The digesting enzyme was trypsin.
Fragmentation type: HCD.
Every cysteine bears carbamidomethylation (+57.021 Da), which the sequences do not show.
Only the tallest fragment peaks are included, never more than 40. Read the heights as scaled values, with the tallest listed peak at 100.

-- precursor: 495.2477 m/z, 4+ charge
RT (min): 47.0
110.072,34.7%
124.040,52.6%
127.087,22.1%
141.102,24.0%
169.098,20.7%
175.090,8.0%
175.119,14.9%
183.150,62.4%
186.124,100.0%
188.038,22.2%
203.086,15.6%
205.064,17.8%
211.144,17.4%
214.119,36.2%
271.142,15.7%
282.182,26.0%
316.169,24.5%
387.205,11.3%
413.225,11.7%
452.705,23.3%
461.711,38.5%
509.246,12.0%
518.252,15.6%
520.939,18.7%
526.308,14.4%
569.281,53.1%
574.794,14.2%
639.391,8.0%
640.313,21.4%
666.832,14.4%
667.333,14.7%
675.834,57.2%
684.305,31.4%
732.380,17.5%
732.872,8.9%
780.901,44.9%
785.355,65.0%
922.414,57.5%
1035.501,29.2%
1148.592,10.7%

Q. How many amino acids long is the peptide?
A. Residues: 18.

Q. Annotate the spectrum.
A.
186.124 → a2
785.355 → y7
183.150 → int. PI-CO
922.414 → y8
675.834 → y12 2+
569.281 → y5
780.901 → y14 2+
461.711 → y8 2+
214.119 → b2
110.072 → immonium H
684.305 → y6
1035.501 → y9
282.182 → int. PIA
316.169 → int. IAM
452.705 → y8-H2O 2+
640.313 → y11 2+
520.939 → y14 3+
205.064 → int. GM(ox)
732.380 → y13 2+
211.144 → int. PI
271.142 → b3
203.086 → int. AM
518.252 → y9 2+
175.119 → y1
667.333 → y12-H2O 2+ M+1
526.308 → int. PIAML
666.832 → y12-H2O 2+
574.794 → y10 2+
509.246 → y9-H2O 2+
413.225 → int. PIAM
1148.592 → y10
175.090 → int. AM-CO
639.391 → int. PIAMLL

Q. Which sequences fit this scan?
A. NVGM(ox)PIAMLLHTDGAHER
ID confidence: almost certain, 99%

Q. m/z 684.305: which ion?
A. The ion y6 gives the peak at m/z 684.305; it corresponds to the last 6 residues (DGAHER), charge 1+.